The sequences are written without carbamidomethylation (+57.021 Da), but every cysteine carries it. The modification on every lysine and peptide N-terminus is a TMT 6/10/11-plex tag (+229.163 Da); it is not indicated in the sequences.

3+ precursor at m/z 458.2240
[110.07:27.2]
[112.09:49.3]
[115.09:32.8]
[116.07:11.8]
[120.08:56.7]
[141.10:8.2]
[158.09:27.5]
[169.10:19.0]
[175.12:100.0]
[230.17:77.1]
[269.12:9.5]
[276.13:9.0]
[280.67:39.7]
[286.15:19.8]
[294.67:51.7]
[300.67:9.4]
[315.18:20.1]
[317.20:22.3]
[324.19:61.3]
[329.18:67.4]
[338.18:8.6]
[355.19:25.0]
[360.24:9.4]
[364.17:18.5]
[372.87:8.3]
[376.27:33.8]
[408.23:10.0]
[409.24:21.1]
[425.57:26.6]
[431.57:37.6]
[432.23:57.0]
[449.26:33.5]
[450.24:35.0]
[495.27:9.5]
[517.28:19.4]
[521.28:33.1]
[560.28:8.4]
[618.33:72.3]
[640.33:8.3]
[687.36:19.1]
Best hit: SDRS(ph)PAFQR
Confidence in the match: near certain, 99%
Chemical formula: C52[13C]4H91N17[15N]O20P
Matched intensity: 62%
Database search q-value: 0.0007
Neutral mass: 1371.650 Da
Order not shown by the fragments: F7-Q8
Peak annotations: Imm-R-17 112.09, Imm-F 120.08, PA-28 internal 141.10, y1-17 158.09, PA internal 169.10, y1 175.12, tag ion 230.17, FQ internal 276.13, y2-17 286.15, b3(2+) 294.67, b1 317.20, b4-98(2+) 329.18, prec-98(3+) 425.57, b2 432.23, y3 450.24, y4 521.28, y5 618.33, y6-98 687.36

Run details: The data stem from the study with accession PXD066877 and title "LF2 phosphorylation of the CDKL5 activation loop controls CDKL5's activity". Sample: Chlamydomonas reinhardtii. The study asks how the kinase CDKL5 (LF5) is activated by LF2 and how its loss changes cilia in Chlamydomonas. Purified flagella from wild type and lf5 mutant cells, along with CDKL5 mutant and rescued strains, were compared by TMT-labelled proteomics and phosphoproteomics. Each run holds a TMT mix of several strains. Protease used: trypsin. The data were collected using HCD fragmentation.